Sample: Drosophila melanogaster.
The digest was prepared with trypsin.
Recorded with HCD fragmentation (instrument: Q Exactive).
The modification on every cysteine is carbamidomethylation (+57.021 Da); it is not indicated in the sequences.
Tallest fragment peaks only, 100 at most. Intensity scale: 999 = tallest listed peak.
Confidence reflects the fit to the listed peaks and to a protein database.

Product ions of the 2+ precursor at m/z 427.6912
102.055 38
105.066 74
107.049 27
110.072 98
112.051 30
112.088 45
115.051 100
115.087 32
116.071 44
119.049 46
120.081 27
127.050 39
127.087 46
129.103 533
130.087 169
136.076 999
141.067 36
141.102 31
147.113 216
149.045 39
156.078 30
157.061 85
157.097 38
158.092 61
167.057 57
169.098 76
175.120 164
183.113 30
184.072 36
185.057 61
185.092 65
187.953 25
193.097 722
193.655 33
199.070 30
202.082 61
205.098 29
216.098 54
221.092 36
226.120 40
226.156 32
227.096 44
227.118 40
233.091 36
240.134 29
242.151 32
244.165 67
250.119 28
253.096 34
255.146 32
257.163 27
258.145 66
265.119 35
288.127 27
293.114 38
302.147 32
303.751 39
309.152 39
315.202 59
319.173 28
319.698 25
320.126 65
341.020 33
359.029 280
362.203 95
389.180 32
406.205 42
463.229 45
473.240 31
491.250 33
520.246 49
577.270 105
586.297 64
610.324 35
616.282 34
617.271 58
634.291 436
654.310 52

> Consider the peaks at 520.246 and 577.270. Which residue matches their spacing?
The match is glycine (G): gap 57.024, residue mass 57.021.

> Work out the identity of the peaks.
136.076: immonium Y
193.097: a2
634.291: y8
175.120: y1
577.270: y7
115.051: int. GG
158.092: y1-NH3
202.082: int. GGS
617.271: y8-NH3
520.246: y6
112.088: immonium R-NH3
463.229: y5
406.205: y4
221.092: b2
184.072: int. GGS-H2O
616.282: y8-H2O
389.180: y4-NH3
302.147: y3-NH3
250.119: a3
319.173: y3

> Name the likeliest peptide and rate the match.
{"GYGGGGSGSR": "99%"}

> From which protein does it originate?
Uncharacterized protein, isoform C (Dmel\CG30122, E1JGL8), residues 987 to 996 (shared; other genes: 4).